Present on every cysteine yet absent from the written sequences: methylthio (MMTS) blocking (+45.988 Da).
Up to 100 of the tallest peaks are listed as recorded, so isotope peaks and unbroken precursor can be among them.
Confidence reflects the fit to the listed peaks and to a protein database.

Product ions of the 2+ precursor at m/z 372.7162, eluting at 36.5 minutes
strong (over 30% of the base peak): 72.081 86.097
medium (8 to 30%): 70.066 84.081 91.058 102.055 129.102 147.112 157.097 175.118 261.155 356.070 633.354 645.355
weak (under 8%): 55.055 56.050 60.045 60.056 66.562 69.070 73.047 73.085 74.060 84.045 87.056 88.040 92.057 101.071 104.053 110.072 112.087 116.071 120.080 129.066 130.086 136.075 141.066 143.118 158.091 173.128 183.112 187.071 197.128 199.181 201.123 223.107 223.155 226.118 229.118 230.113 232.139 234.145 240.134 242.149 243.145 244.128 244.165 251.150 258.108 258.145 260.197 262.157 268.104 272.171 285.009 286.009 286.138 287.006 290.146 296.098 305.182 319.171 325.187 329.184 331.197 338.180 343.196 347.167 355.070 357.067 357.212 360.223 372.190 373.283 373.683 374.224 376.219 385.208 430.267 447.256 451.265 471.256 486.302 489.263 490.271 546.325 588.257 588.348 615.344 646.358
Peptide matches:
1. VGVEVNK (confidence 0.99)
Formula: C32H57N9O11 | Error: +0.1 ppm | Matched intensity: 51% | Bond coverage: 6 of 6 | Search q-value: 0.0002 | From protein: Transcription elongation factor S-II (DST1, P07273) | Organism: Saccharomyces cerevisiae | Measured neutral mass: 743.418 Da
Peak labels: 72.081 imm(V), 129.102 a2, 645.355 y6, 261.155 y2, 157.097 b2, 147.112 y1, 84.081 imm(K-NH3), 102.055 imm(E), 84.045 imm(E-H2O), 360.223 y3, 489.263 y4, 286.138 int GVE, 201.123 int VE-CO, 646.358 y6 isotope, 73.085 imm(V) isotope, 229.118 int VE, 244.128 y2-NH3, 87.056 imm(N), 471.256 y4-H2O, 385.208 b4, 130.086 y1-NH3, 490.271 y4 isotope, 243.145 y2-H2O, 357.212 a4, 343.196 y3-NH3, 262.157 y2 isotope

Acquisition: The analysed material came from Saccharomyces cerevisiae. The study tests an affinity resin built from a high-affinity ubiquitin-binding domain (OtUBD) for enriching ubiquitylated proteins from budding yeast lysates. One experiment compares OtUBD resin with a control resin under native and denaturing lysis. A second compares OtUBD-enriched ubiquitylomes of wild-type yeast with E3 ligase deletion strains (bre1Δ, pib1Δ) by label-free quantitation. Sample details: material: whole cell lysate, affinity pulldown eluate; medium: YPD; time: mid-exponential phase. Proteins were digested with trypsin. Analysis was carried out on Q Exactive.